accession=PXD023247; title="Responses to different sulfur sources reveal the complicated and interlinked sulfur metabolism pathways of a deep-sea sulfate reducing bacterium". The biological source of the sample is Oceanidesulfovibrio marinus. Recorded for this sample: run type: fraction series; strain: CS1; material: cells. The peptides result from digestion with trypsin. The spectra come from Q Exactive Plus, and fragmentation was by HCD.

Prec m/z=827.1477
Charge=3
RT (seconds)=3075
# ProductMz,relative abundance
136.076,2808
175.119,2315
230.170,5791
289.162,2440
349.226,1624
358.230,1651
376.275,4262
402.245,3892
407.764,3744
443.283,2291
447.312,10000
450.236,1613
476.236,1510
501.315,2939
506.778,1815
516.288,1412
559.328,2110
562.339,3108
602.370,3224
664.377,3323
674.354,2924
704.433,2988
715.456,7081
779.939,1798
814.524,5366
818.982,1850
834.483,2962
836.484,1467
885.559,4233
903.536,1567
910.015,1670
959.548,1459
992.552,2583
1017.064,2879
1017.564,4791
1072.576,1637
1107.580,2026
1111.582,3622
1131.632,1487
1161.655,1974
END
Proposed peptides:
1. [+229.1629]-TLDDLGLDK[+229.1629]ELFVN[+0.9840]AK[+229.1629] 99%
Modifications: a TMT 6/10/11-plex tag on the N-terminus, a TMT 6/10/11-plex tag on K9, deamidation on N14 and a TMT 6/10/11-plex tag on K16 | Monoisotopic mass: 2478.4190 Da | Precursor mass error: +0.9 ppm | Backbone bonds with an ion: 9 of 15 | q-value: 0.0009 | Measured neutral mass: 2478.421 Da
Marked peaks: 230.170 (whole tag), 376.275 (y1), 447.312 (y2), 559.328 (b3), 562.339 (y3), 674.354 (b4), 704.433 (y8^2), 779.939 (b10^2), 836.484 (b11^2), 903.536 (y12^2), 910.015 (b12^2), 959.548 (b13^2), 1017.064 (b14^2), 1017.564 (b14^2+i), 1072.576 (b8)